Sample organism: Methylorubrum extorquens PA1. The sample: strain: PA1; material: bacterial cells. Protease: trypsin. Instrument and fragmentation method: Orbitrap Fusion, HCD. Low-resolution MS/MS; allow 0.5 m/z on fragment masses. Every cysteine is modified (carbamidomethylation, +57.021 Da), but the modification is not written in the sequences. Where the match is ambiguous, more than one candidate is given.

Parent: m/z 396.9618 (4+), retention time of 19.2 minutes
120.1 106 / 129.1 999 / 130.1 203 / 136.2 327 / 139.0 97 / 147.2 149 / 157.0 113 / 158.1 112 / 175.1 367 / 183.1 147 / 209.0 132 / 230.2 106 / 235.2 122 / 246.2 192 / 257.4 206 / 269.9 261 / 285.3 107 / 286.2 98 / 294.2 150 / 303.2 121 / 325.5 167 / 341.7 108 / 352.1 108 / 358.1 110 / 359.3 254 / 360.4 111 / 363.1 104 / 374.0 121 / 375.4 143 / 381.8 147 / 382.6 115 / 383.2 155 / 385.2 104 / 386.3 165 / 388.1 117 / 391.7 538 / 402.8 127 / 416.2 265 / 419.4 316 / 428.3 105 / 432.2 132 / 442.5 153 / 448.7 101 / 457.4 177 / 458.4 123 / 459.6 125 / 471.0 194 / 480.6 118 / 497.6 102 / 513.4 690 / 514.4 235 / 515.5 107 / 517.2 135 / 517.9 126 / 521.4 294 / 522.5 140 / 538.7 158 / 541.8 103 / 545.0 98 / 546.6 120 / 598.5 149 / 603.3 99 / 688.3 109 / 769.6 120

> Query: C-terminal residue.
Arginine, i.e. R.

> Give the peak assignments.
175.1 y1 +R; 303.2 y2 +Q; 416.2 y3 +L; 513.4 y4 +P; 294.2 b2 +RH; 341.7 b6 2+; 129.1 a1; 136.2 immonium Y; 514.4 y4 13C

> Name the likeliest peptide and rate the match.
1) RHEDSGYKVPLQR, confident, 99%

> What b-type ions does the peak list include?
b2 and b6.

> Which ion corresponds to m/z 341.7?
At m/z 341.7: b6 2+, corresponding to the first 6 residues (RHEDSG), charge 2+.

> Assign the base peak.
m/z 129.1 is due to a1, that is, the first residue (R), charge 1+, minus CO.

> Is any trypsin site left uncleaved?
Missed sites: 2, after R1 and K8.